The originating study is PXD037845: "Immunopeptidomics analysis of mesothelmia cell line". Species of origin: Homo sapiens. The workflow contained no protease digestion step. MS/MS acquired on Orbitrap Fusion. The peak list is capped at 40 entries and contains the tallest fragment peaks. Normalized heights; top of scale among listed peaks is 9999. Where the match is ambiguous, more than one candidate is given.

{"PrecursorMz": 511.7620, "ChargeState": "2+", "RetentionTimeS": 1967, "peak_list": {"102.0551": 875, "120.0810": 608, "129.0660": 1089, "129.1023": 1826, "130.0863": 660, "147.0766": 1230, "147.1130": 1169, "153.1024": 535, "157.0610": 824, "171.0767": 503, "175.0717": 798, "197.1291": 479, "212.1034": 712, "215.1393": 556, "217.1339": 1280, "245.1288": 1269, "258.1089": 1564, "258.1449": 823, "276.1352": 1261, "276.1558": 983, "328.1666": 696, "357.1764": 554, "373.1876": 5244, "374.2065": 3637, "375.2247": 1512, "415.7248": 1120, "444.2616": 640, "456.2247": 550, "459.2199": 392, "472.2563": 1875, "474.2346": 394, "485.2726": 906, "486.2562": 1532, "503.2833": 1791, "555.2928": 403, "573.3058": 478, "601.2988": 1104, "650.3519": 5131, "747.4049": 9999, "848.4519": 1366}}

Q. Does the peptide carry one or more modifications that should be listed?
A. Nope.

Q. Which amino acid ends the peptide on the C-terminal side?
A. K = lysine.

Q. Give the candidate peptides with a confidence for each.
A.
1) SSTPFQVEK - 99%

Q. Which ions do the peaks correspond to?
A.
y1 147.1130
y2 276.1558
y3 375.2247
y4 503.2833
y5 650.3519
y6 747.4049
y6^2+ 374.2065
y7 848.4519
b2 175.0717
y1-H2O 129.1023
y1-NH3 130.0863
y2-H2O 258.1449
y4-H2O 485.2726
y4-NH3 486.2562
y7-H2O^2+ 415.7248
b2-H2O 157.0610
b3-H2O 258.1089
a2 147.0766
internal-PF-CO 217.1339
internal-PF 245.1288
internal-FQ 276.1352
internal-QVE 357.1764
internal-PFQ 373.1876
internal-PFQV 472.2563
internal-TPFQ 474.2346
internal-PFQVE 601.2988
Imm-E 102.0551
Imm-F 120.0810

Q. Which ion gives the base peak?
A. At m/z 747.4049 the ion is y6, which denotes the last 6 residues (PFQVEK), charge 1+.

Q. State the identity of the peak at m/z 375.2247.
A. m/z 375.2247 is identified as y3, representing the last 3 residues (VEK), charge 1+.

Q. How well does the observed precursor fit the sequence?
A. Compared with the calculated m/z (511.7613), the error amounts to +1.4 ppm.